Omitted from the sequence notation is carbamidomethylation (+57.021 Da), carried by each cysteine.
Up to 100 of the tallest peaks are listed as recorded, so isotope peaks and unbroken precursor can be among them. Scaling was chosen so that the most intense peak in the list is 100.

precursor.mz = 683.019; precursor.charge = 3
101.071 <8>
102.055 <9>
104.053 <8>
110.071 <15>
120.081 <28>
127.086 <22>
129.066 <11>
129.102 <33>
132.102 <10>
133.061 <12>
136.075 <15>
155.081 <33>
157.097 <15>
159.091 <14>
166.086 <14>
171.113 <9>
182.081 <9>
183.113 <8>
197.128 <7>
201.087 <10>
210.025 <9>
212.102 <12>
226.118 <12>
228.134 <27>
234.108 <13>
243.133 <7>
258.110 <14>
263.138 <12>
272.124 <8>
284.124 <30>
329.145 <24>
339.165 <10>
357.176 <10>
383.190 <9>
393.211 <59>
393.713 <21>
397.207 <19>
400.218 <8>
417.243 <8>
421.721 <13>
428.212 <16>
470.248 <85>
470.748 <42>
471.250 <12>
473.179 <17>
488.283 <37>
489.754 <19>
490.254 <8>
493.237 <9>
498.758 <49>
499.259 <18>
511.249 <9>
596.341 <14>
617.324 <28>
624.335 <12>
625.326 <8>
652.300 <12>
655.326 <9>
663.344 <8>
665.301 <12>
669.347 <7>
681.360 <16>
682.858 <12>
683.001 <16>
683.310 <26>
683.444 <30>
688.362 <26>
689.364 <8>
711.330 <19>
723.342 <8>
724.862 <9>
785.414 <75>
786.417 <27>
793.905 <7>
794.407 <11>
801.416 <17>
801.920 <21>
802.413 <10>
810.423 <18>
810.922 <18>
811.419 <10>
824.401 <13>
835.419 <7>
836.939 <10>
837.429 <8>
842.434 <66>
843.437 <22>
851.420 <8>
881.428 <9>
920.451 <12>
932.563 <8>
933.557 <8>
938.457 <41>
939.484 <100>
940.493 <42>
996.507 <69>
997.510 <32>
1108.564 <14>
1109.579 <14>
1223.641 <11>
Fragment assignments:
m/z 132.102: y1+ +L
m/z 417.243: y3+ +RE
m/z 488.283: y4+ +A
m/z 617.324: y5+ +E
m/z 688.362: y6+ +A
m/z 785.414: y7+ +P
m/z 393.211: y7++
m/z 842.434: y8+ +G
m/z 421.721: y8++
m/z 939.484: y9+ +P
m/z 470.248: y9++
m/z 996.507: y10+ +G
m/z 498.758: y10++
m/z 1109.579: y11+ +L
m/z 1223.641: y13+ +GG
m/z 810.423: y17++
m/z 157.097: b2+ +VG
m/z 228.134: b3+ +A
m/z 357.176: b4+ +E
m/z 428.212: b5+ +A
m/z 711.330: b8+ +PGE
m/z 824.401: b9+ +L
m/z 881.428: b10+ +G
m/z 938.457: b11+ +G
m/z 1108.564: b13+ +LG
m/z 243.133: y2-H2O+
m/z 400.218: y3-NH3+
m/z 489.754: y10-H2O++
m/z 724.862: y15-NH3++
m/z 801.416: y17-H2O++
m/z 801.920: y17-NH3++
m/z 836.939: y18-H2O++
m/z 837.429: y18-NH3++
m/z 339.165: b4-H2O+
m/z 920.451: b11-H2O+
m/z 129.102: a2+
m/z 101.071: internal-GA-CO
m/z 127.086: internal-PG-CO
m/z 129.066: internal-GA
m/z 155.081: internal-PG
m/z 171.113: internal-LG
m/z 201.087: internal-AE
m/z 212.102: internal-GPG
m/z 226.118: internal-APG
m/z 258.110: internal-GAE
m/z 272.124: internal-AEA
m/z 284.124: internal-PGE
m/z 329.145: internal-GAEA
m/z 397.207: internal-PGEL
m/z 511.249: internal-PGELGG
m/z 102.055: imm(E)
m/z 393.713: y7++ iso1
m/z 470.748: y9++ iso1
m/z 471.250: y9++ iso2
m/z 490.254: y10-H2O++ iso1
m/z 499.259: y10++ iso1
m/z 689.364: y6+ iso1
m/z 786.417: y7+ iso1
m/z 810.922: y17++ iso1
m/z 811.419: y17++ iso2
m/z 843.437: y8+ iso1
m/z 940.493: y9+ iso1
m/z 997.510: y10+ iso1
Peptide matches:
  VGAEAPGELGGLGPGPAEAREL - confident, 99%
Modified residues: none; Calculated monoisotopic mass: 2046.0382 Da; Bond coverage: 17 of 21; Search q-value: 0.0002; Protein: Sodium/calcium exchanger 2 (SLC8A2, Q9UPR5); Neutral mass: 2046.035 Da; Residues the ladder does not order: V1-G2, P6-E8, R20-E21

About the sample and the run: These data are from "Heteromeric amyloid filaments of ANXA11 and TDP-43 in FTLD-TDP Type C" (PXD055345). Species of origin: Homo sapiens. Conditions of this sample: material: prefrontal cortex, sarkosyl-insoluble filament extract; clinical group: FTLD-TDP type C; extract: sarkosyl-insoluble, chymotrypsin digest; fraction: 2. Digestion protease: chymotrypsin. Instrument: Q Exactive Plus; fragmentation: HCD.